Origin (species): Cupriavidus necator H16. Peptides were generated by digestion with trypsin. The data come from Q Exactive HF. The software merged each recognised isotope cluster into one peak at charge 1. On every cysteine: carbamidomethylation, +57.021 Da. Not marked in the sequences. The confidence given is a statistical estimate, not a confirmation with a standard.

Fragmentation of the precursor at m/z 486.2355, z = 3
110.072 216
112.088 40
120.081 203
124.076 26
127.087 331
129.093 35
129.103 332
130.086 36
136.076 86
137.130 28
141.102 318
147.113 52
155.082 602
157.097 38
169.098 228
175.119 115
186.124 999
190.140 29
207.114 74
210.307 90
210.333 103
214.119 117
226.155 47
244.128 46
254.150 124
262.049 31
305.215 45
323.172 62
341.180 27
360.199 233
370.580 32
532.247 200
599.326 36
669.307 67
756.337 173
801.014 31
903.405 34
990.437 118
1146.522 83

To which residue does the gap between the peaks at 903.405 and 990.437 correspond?
That is a gap of 87.032, so it matches serine (S) (residue mass 87.032).

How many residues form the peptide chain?
A total of 14 residues.

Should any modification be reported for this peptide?
No, none.

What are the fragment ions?
110.072 is Imm-H | 112.088 is Imm-R-NH3 | 120.081 is Imm-F | 127.087 is int(PG-CO) | 129.103 is int(GV-CO) | 155.082 is int(PG) | 157.097 is int(GV) | 175.119 is y1+ | 186.124 is a2+ | 214.119 is b2+ | 244.128 is int(GVS) | 254.150 is int(VPG) | 341.180 is int(PGVS) | 360.199 is y3+ | 532.247 is y5+ | 669.307 is y6+ | 756.337 is y7+ | 903.405 is y8+ | 990.437 is y9+ | 1146.522 is y11+

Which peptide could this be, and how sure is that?
- NVPGVSFSHGDGQR | almost certain

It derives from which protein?
Probable ferrisiderophore receptor protein, TonB dependent (PHG126, Q7WXJ8), residues 100 to 113; number of other genes with the same peptide: 3.

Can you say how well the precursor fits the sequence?
m/z calculated: 486.2358. Resulting error: -0.6 ppm.

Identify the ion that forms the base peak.
m/z 186.124 represents a2+, namely the first 2 residues (NV), charge 1+, minus CO.